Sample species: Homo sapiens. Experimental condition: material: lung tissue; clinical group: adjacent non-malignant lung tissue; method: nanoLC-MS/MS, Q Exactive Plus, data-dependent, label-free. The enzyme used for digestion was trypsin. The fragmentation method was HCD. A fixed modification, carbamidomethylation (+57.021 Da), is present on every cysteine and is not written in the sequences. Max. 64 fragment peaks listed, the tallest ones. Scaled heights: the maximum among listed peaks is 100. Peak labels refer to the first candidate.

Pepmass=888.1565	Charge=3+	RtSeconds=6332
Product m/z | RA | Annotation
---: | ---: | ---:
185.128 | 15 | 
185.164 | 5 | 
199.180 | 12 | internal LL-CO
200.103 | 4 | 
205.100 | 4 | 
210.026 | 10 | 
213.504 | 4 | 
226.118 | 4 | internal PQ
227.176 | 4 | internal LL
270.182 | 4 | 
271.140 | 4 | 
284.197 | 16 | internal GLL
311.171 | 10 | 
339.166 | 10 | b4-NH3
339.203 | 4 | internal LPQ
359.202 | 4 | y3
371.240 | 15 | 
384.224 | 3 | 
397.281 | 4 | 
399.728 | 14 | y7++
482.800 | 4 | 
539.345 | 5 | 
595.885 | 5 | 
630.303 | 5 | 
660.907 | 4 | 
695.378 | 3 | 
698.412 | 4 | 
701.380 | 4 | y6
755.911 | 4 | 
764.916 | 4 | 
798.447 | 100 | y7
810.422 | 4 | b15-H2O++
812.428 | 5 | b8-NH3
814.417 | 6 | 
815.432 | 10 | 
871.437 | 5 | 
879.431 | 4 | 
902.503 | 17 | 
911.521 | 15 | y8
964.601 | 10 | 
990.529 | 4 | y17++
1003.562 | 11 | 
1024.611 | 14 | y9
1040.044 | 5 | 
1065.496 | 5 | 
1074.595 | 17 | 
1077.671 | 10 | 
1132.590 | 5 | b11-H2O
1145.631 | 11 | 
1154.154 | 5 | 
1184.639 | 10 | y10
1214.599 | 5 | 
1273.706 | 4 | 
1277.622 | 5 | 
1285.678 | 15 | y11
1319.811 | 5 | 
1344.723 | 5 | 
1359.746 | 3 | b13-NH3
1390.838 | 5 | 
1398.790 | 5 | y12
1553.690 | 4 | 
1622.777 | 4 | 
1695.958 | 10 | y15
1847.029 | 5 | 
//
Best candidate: QGGLLVNFHPSILTCLLPQLTSPR at M+1 [90%]
Theoretical neutral mass: 2660.4472 Da; Share of listed intensity explained: 49%; Bond coverage: 10 of 23; Source protein: Cullin-associated NEDD8-dissociated protein 1 (CAND1, Q86VP6); Taxon: Homo sapiens; Neutral mass: 2661.448 Da (M+1 peak); Order not shown by the fragments: Q1-N7, F8-H9, P10-I12, Q19-T21, S22-R24